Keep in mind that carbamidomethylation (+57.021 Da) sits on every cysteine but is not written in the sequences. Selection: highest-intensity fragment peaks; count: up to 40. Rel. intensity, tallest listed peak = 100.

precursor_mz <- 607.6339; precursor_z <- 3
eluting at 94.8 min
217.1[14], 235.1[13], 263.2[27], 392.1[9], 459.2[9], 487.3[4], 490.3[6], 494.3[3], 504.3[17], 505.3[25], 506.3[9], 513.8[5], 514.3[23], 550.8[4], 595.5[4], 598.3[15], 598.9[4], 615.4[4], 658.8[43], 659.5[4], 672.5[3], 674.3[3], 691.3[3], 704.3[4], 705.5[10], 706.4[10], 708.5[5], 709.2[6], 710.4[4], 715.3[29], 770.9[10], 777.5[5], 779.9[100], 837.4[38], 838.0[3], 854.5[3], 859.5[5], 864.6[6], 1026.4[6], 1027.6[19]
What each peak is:
  494.3 y4+
  708.5 y6+ +DV
  550.8 y9++ +TYK
  658.8 y11++ +SE
  715.3 y12++ +L
  779.9 y13++ +E
  837.4 y14++ +D
  263.2 b2+ +FD
  392.1 b3+ +E
  505.3 b4+ +L
  770.9 y13-H2O++
  487.3 b4-H2O+
  235.1 a2+
  506.3 b4+ isotope
Ranked matches:
  FDELSETYKDVSFLK, probability 99%
Precursor mass error: -4.5 ppm
Share of listed intensity explained: 62%
Bond coverage: 7 of 14
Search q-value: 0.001
From protein: Thioredoxin domain-containing protein (AB1Y20_008236, A0AB34IWA8)
Protein's organism: Prymnesium parvum
Measured neutral mass: 1819.880 Da
Order not shown by the fragments: S5-E6, T7-K9, D10-V11, S12-K15

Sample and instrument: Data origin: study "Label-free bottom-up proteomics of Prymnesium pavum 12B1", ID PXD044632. Species: Prymnesium parvum. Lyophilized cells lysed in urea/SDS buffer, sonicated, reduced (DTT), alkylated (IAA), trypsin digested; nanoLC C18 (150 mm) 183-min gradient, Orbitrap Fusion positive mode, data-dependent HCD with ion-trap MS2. Sample details: strain: 12B1; material: lyophilized cell pellet; extract: tryptic peptides (urea/SDS lysate). Enzymatic digestion was performed using trypsin. How were the spectra acquired? On Orbitrap Fusion, using CID. Fragment masses are of low resolution, good to about 0.5 m/z.